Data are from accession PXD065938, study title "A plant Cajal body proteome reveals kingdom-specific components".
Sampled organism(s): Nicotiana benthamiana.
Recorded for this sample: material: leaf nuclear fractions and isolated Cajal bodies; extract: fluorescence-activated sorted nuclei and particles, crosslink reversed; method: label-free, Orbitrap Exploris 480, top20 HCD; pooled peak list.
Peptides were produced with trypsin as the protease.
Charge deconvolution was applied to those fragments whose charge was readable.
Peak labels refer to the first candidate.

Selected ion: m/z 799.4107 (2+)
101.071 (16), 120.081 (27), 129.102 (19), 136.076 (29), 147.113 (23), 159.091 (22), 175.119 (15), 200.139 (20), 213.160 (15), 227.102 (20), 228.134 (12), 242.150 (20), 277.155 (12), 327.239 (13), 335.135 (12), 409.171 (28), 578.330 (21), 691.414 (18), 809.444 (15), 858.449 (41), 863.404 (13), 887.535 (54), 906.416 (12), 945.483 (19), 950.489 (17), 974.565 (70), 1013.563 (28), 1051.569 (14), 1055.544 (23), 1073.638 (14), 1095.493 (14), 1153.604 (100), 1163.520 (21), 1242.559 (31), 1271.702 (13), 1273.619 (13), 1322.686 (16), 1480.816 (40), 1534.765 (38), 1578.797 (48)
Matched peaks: 147.113 (y1), 809.444 (y7), 1051.569 (y9), 1322.686 (y12), 129.102 (y1-H2O), 101.071 (a1), 120.081 (imm F)
First choice: QFAAEEISSM(+31.99)VLIK
Chance of being right: 0.35
Alternative assignments: nothing close
Measured neutral mass: 1596.807 Da